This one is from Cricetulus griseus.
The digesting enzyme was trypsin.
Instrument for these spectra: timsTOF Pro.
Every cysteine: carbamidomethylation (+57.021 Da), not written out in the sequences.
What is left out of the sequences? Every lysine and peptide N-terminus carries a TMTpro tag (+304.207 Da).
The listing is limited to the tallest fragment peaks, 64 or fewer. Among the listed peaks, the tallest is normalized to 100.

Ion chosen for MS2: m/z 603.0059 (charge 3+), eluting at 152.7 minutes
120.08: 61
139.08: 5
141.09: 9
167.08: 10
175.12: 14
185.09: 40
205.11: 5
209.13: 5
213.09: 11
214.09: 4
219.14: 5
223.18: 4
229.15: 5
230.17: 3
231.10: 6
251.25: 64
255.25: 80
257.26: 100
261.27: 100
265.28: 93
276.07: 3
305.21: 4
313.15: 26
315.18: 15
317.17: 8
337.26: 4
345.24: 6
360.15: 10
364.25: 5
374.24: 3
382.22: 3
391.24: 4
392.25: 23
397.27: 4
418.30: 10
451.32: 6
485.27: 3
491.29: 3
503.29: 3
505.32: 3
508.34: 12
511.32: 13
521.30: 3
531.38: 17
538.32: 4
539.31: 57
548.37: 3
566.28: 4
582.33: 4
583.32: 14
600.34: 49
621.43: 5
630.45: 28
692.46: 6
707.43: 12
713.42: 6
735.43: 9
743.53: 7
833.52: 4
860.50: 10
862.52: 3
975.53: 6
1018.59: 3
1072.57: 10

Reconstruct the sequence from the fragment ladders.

Taking the precursor at m/z 603.0059 with its charge of 3+, we get a neutral mass of 1805.996 Da.

We read the y series from the C-terminus, starting from water plus a proton (19.018):
y1 175.12: +156.10 = R
y? 503.29: +328.17 = an open gap
y? 600.34: +97.05 = P
y? 713.42: +113.08 = L/I
y? 860.50: +147.08 = F
y? 975.53: +115.03 = D
y? 1072.57: +97.04 = P
The whole peptide (MH+) lies 734.43 above the last y ion, matching an open gap

We read the b series from the N-terminus, starting from a proton (1.007):
b1 392.25: +391.24 = S with the terminal +304.21
b2 539.31: +147.06 = F
b4 735.43: +196.12 = perhaps P + V (order unknown)

Putting the steps together: SF[gap 196.12]PDFLP[gap 328.17]R. This is not a full sequence. L stands for leucine or isoleucine, which have the same mass.

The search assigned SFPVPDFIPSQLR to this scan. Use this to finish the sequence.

196.12: PV, 196.121 by calculation
328.17: SQL, 328.175 by calculation
Total: 1806.000 Da calculated, 1805.996 Da from the precursor.

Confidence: very high, 99%
Peaks accounted for: 120.08 [imm. F], 175.12 [y1], 305.21 [cleaved tag], 313.15 [int PSQ], 360.15 [int PDF], 364.25 [a1], 392.25 [b1], 503.29 [y4], 511.32 [a2], 521.30 [b2-H2O], 539.31 [b2], 582.33 [y5-H2O], 583.32 [y5-NH3], 600.34 [y5], 707.43 [a4], 713.42 [y6], 735.43 [b4], 860.50 [y7], 975.53 [y8], 1072.57 [y9]